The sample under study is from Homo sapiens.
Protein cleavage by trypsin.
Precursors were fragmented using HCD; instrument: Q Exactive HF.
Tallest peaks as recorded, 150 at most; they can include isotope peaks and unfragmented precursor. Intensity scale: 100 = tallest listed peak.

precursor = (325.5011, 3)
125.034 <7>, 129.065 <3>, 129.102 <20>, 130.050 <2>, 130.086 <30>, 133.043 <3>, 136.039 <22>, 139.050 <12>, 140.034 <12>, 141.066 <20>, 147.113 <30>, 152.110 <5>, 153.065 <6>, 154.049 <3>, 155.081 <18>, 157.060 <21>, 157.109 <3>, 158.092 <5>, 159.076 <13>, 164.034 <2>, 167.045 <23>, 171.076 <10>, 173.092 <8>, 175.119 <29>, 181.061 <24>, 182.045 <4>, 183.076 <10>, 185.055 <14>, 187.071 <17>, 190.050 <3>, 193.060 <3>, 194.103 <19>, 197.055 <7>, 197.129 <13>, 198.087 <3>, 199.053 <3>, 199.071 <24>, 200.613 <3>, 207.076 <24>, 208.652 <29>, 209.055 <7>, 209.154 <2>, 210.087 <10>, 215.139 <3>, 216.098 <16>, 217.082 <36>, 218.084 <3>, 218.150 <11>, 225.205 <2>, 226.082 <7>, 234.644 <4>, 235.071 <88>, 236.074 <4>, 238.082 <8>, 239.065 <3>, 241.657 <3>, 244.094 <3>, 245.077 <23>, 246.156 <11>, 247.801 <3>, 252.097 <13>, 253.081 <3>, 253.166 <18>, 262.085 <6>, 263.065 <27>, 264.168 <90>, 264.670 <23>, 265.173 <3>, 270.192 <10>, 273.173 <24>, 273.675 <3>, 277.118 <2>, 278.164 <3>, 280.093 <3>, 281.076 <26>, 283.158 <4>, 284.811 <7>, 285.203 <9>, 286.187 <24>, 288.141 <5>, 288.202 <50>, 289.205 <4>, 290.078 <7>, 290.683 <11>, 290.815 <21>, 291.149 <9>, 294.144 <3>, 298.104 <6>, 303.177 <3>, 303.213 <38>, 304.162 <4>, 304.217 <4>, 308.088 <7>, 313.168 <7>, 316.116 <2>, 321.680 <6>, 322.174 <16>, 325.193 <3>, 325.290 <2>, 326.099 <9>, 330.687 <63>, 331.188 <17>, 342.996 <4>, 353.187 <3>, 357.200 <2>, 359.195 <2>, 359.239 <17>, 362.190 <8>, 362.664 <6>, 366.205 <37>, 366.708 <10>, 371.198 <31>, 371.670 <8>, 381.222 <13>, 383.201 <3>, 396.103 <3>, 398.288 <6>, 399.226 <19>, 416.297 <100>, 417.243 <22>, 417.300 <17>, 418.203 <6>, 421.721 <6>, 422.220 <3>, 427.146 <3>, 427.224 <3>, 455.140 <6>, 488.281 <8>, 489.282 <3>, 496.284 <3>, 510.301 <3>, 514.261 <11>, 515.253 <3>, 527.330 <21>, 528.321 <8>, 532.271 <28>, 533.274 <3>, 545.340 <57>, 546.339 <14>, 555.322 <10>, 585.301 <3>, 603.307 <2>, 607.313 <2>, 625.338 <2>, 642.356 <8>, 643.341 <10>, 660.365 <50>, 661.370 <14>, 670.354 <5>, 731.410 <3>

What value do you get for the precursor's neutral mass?
Multiplying (m/z − 1.00728) by 3 gives a neutral mass of 973.481 Da.

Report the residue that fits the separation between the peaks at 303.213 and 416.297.
The residue matching the gap of 113.084 is leucine or isoleucine (L/I), residue mass 113.084.

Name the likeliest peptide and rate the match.
1) NEADELRK - near certain, 99%

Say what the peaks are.
y1-H2O = 129.102, y1-NH3 = 130.086, y1 = 147.113, y2^2 = 152.110, y3^2 = 208.652, y3^2 M+1 = 209.154, a2 = 216.098, b2-H2O = 226.082, b2 = 244.094, y4-H2O^2 = 264.168, y4-H2O^2 M+1 = 264.670, y4-H2O^2 M+2 = 265.173, y4^2 = 273.173, y4^2 M+1 = 273.675, y2-H2O = 285.203, y2-NH3 = 286.187, b3-NH3 = 298.104, y2 = 303.213, y2 M+1 = 304.217, y5-H2O^2 = 321.680, y5-NH3^2 = 322.174, y5^2 = 330.687, y5^2 M+1 = 331.188, y6-H2O^2 = 357.200, y6^2 = 366.205, y6^2 M+1 = 366.708, y3-H2O = 398.288, y3 = 416.297, y3 M+1 = 417.300, y7-H2O^2 = 421.721, y7-H2O^2 M+1 = 422.220, DELR internal = 514.261, y4-H2O = 527.330, y4 = 545.340, y4 M+1 = 546.339, y5-H2O = 642.356, y5-NH3 = 643.341, y5 = 660.365, y5 M+1 = 661.370, y6 = 731.410

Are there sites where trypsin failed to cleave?
1 missed: after R7.

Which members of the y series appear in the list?
y1, y2, y3, y4, y5 and y6.

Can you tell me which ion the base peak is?
That's y3 at m/z 416.297, in other words the last 3 residues (LRK), charge 1+.

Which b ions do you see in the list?
b2.